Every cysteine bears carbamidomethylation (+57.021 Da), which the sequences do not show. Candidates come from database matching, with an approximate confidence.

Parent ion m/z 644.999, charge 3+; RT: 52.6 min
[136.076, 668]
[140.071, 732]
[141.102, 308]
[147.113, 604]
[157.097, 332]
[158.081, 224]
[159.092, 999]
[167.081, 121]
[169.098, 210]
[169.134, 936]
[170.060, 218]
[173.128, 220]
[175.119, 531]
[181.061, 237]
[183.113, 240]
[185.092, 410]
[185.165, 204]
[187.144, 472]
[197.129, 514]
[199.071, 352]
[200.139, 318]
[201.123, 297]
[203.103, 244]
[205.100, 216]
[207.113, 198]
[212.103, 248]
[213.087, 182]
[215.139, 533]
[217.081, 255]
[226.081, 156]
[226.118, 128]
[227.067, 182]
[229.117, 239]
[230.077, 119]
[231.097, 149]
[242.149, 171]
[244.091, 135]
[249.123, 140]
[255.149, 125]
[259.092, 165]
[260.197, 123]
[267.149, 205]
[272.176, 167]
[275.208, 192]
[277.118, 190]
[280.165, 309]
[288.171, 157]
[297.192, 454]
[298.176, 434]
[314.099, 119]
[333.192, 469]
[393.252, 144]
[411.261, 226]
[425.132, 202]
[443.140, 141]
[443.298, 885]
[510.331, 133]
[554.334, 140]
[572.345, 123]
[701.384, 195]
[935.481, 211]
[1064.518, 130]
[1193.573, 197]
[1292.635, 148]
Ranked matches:
#1 ETPVTLVEESFEEPAKK (confidence 99%)
Modifications: none
Matched intensity: 18%
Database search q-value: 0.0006
Matched peaks: 147.11 [y1], 203.10 [a2], 213.09 [b2-H2O], 231.10 [b2], 275.21 [y2], 443.30 [y4], 554.33 [y5-H2O], 572.35 [y5], 701.38 [y6], 935.48 [y8], 1064.52 [y9], 1193.57 [y10], 1292.64 [y11]

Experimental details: Proteolysis: trypsin. MS/MS fragmentation: HCD.